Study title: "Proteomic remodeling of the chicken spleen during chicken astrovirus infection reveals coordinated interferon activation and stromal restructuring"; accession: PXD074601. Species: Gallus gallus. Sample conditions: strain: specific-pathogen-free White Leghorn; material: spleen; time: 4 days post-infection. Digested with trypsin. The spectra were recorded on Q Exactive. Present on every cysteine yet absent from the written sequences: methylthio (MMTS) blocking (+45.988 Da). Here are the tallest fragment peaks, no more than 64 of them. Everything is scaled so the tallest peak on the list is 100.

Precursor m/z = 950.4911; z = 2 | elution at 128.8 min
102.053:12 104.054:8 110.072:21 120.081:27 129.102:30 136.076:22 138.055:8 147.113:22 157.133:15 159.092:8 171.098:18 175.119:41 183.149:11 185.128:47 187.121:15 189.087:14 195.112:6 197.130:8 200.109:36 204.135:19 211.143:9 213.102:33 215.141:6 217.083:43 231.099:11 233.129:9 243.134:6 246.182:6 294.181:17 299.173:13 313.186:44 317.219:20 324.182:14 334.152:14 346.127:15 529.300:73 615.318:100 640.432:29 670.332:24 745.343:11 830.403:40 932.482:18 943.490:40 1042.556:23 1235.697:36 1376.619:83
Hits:
  IAVGSDSDLVIWDPDAVK, 99%
Precursor neutral mass: 1898.968 Da
Annotation:
  129.102 y1-H2O+
  147.113 y1+
  157.133 a2+
  159.092 imm(W)
  185.128 b2+
  246.182 y2+
  317.219 y3+
  529.300 y5+
  745.343 b8+
  830.403 y7+
  943.490 y8+
  1042.556 y9+